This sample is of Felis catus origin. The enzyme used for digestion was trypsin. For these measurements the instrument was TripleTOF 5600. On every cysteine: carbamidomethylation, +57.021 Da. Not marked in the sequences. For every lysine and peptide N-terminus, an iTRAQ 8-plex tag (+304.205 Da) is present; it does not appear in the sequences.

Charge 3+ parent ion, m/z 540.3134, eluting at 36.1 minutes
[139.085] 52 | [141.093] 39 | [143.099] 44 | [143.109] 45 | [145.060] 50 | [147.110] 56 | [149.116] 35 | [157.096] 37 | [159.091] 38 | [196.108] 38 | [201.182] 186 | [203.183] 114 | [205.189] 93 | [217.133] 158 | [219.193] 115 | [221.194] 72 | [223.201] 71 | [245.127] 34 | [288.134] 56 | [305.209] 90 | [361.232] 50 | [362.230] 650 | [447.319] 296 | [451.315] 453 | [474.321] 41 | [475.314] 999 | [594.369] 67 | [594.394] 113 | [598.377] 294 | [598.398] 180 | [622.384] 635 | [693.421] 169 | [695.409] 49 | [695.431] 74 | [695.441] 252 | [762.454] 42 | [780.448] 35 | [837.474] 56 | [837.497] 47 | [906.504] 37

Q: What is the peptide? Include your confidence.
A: GIFASGSPFK [99%]

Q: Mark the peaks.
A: {"internal SG": 145.06, "internal PF-28": 217.13, "internal PF": 245.13, "cleaved tag": 305.21, "b(1)": 362.23, "a(2)": 447.32, "y(1)": 451.32, "b(2)": 475.31, "a(3)": 594.39, "y(2)": 598.38, "b(3)": 622.38, "b(4)": 693.42, "y(3)": 695.44, "b(5)-18": 762.45, "b(5)": 780.45, "b(6)": 837.47, "b(7)-18": 906.50}

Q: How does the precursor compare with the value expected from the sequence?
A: Calc. m/z 540.3186, error -9.6 ppm.

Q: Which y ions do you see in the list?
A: y1, y2 and y3.

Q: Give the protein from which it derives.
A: Malic enzyme (ME3, A0ABI7YKI8), residues 561 to 570.

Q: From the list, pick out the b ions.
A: b1, b2, b3, b4, b5 and b6.